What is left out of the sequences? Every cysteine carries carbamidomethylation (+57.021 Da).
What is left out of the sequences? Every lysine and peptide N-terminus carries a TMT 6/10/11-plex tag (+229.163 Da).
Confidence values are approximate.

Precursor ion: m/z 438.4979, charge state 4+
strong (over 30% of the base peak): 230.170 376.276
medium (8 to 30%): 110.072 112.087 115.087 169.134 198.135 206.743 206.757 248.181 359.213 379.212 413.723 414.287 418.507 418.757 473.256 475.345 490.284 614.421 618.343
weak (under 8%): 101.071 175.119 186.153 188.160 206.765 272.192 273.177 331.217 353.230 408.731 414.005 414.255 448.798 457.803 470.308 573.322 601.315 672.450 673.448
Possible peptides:
1) ENQRS(+79.97)PVRVK (prob. 99%)
Error: -1.8 ppm
From protein: Peptidyl-prolyl cis-trans isomerase G (PPIG, Q13427)
Protein positions: 393-402
Taxon: Homo sapiens
Order not fixed by the main ion series: P6-R8
Matched peaks:
230.17  whole tag
376.28  y_1
414.29  y_5^2+
475.35  y_2
359.21  b_1
112.09  immonium R-NH3
413.72  b_5-H3PO4^2+
473.26  b_2
614.42  y_3-NH3
379.21  b_4^2+
601.32  b_3
331.22  a_1
448.80  y_6-H3PO4^2+
414.01  parent-H3PO4^4+
353.23  int(PVR)
573.32  a_3
414.26  parent-H3PO4^4+ iso1
101.07  immonium Q

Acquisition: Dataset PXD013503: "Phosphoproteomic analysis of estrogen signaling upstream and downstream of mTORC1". The analysed material came from Homo sapiens. Experimental condition: strain: MCF-7; material: cells; mixed conditions: estrogen; estrogen plus rapamycin. Instrument used: Q Exactive.